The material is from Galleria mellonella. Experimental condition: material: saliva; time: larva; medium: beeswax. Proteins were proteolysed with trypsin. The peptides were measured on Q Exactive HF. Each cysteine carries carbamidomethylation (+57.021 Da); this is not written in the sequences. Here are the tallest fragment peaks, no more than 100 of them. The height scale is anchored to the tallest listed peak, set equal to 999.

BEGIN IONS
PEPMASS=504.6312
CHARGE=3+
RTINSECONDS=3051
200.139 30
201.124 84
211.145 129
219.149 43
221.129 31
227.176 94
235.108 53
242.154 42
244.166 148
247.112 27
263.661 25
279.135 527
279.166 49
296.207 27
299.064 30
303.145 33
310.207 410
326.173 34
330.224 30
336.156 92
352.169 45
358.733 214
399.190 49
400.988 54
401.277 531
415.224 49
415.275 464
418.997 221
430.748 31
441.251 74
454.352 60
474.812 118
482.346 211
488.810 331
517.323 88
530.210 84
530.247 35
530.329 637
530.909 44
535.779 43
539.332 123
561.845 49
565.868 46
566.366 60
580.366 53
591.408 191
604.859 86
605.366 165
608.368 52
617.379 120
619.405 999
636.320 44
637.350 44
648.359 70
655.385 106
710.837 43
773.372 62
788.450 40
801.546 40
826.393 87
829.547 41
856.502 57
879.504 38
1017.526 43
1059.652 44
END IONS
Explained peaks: y2 +PY 279.14 | y3 +G 336.16 | b4 482.35 | b5 +H 619.41 | b5++ 310.21 | b6++ +P 358.73 | b7 +L 829.55 | b7++ 415.28 | b8++ +F 488.81 | b9++ +T 539.33 | b11++ +VG 617.38 | b9-H2O 1059.65 | b9-H2O++ 530.33 | b11-H2O++ 608.37 | a4 454.35 | a5 591.41 | a7 801.55 | internal TV 201.12 | internal PL 211.15
What it could be:
  RLVIHPLFTVGPY: 99%
Mods: none
Mass error: +3.8 ppm
Protein match: Scolexin B (LOC113518766, A0A6J1WUY6)
Position in protein: 117-129
Species: Galleria mellonella
Measured neutral mass: 1510.872 Da
Residues the ladder does not order: R1-I4, P12-Y13